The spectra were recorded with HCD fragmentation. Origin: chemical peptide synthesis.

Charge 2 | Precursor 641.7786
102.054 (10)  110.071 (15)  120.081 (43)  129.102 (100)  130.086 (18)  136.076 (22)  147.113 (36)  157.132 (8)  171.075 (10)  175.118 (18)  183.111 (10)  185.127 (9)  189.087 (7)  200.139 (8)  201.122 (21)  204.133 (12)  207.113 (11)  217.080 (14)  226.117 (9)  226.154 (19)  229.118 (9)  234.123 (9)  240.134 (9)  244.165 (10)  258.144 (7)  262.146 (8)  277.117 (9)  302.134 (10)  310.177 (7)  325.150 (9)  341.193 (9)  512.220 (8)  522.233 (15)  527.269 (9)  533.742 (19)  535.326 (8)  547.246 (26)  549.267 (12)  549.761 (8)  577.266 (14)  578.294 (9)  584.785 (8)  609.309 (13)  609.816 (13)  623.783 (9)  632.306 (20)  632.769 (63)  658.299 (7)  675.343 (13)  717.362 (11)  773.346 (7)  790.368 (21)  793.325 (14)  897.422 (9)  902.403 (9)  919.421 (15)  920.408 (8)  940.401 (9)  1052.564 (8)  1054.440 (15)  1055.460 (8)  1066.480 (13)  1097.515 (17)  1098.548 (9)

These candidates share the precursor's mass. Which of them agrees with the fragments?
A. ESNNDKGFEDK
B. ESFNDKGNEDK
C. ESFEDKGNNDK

Best fit: C

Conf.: confident, 99%
Assigned peaks: 147.11 [y1+], 547.25 [y5+], 675.34 [y6+], 790.37 [y7+], 919.42 [y8+], 1066.48 [y9+], 533.74 [y9++], 577.27 [y10++], 217.08 [b2+], 793.33 [b7+], 129.10 [y1-H2O+], 130.09 [y1-NH3+], 773.35 [y7-NH3+], 102.05 [a1+], 189.09 [a2+], 632.77 [precursor-H2O++], 120.08 [F immonium]